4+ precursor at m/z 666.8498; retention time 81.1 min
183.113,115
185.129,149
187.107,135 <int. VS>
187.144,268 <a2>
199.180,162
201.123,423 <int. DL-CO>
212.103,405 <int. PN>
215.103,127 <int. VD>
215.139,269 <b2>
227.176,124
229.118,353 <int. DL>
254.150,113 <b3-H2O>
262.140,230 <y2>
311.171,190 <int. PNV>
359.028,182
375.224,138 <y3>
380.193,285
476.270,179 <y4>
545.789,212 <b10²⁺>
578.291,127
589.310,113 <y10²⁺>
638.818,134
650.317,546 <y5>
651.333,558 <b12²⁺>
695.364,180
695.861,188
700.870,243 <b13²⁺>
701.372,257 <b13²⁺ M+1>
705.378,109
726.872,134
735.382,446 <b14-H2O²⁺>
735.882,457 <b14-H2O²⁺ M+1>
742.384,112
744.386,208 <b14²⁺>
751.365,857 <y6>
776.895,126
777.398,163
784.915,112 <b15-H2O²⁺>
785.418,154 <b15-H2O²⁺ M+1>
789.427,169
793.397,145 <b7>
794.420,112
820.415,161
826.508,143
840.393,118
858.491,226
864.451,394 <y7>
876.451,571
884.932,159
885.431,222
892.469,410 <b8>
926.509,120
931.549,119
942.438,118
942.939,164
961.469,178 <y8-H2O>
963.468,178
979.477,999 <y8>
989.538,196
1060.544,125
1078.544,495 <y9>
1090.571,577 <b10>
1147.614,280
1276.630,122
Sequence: LTGM[Oxidation]AFRVPTPNVSVVDLTC[Propionamide]TLDK
Posterior probability: 90%
Modified residues: oxidation on M4 and propionamide on C20
Elemental formula: C116H194N30O37S2
Calculated monoisotopic mass: 2663.3663 Da
Error: +1.4 ppm
Bond coverage: 15 of 23
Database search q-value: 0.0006
Protein match: Glyceraldehyde-3-phosphate dehydrogenase (GAP, D7FSU9)

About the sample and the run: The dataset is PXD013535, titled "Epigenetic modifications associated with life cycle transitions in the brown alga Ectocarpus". The biological material was derived from Ectocarpus siliculosus. Conditions of this sample: strain: Ec32; material: histones from isolated nuclei; extract: acid-extracted histones, SDS-PAGE gel band, protease digest. Digestion of the proteins employed trypsin. Peptides were fragmented with HCD and the spectra were recorded on Q Exactive HF-X.